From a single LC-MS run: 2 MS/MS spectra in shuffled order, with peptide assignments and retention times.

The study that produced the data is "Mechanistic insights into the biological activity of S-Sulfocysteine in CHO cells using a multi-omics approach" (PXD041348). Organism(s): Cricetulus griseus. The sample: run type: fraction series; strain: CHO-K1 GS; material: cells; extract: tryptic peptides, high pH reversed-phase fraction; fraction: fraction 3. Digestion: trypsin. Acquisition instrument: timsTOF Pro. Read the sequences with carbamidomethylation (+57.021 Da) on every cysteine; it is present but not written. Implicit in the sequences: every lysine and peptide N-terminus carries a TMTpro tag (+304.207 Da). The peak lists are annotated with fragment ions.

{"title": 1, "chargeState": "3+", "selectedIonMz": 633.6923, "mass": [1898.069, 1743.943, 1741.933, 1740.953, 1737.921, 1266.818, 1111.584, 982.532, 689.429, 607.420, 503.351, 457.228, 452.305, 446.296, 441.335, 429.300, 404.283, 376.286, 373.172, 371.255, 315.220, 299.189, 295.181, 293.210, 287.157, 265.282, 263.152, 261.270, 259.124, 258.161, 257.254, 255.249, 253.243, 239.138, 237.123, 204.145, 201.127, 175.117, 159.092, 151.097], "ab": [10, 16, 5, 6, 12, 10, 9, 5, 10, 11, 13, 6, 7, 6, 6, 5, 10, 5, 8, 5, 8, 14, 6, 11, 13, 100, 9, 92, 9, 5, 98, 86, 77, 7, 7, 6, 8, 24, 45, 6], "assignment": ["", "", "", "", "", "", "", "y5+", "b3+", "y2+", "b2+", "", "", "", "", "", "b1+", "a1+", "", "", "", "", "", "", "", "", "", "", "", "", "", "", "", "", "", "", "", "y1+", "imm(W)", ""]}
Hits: {"VVWVEEMDKR": "secure"}
Eluted at 109.7 min

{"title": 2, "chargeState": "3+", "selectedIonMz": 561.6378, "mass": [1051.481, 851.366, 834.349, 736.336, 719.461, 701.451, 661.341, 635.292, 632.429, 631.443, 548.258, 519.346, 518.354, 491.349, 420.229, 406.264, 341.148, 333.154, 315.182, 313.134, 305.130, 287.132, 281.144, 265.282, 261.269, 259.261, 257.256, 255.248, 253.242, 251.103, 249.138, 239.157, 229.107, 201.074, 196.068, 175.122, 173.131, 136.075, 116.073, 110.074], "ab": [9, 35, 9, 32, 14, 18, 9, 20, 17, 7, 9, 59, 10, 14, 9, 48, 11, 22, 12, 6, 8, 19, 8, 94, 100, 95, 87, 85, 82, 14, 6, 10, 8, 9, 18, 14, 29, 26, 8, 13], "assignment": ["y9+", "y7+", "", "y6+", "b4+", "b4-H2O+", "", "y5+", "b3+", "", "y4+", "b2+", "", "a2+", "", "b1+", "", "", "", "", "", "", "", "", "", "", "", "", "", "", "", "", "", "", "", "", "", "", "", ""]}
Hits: {"TIISLDTSQMNR": "secure"}
Eluted at 105.2 min